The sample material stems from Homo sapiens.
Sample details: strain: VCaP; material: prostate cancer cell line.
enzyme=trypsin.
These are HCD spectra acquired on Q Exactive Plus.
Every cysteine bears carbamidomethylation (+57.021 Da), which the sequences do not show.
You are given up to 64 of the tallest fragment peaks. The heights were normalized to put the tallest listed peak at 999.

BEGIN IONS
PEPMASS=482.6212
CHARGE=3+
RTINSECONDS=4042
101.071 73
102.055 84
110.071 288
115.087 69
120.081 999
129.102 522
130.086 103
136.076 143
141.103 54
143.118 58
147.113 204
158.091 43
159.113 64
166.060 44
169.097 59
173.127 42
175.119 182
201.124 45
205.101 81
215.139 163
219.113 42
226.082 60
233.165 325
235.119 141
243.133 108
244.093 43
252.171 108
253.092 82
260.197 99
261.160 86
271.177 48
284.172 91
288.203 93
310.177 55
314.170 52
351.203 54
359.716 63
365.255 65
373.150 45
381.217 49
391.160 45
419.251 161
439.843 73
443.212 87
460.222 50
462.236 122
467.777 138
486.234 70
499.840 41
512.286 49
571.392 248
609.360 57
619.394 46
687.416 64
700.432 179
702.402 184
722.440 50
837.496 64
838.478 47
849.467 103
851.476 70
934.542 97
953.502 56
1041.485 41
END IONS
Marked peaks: 110.071 [imm(H)], 571.392 [y5], 175.119 [y1], 700.432 [y6], 419.251 [y7^2], 467.777 [y8^2], 252.171 [b2-H2O], 934.542 [y8], 288.203 [y2], 102.055 [imm(E)], 365.255 [b3-H2O], 837.496 [y7], 609.360 [b5], 271.177 [y2-NH3], 158.091 [y1-NH3]
Likeliest peptide: [+27.9949]-LKLEPHEGLLLR
Estimated confidence: probable, 85%
PTMs: formylation on the N-terminus
Molecular formula: C66H112N18O18
Precursor mass error: +1.1 ppm
Backbone bonds with an ion: 6 of 11
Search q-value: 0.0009
From protein: Amino acid transporter heavy chain SLC3A2 (SLC3A2, P08195)
Location: 614-625
Taxon: Homo sapiens
Order not fixed by the main ion series: L1-E4, G8-L10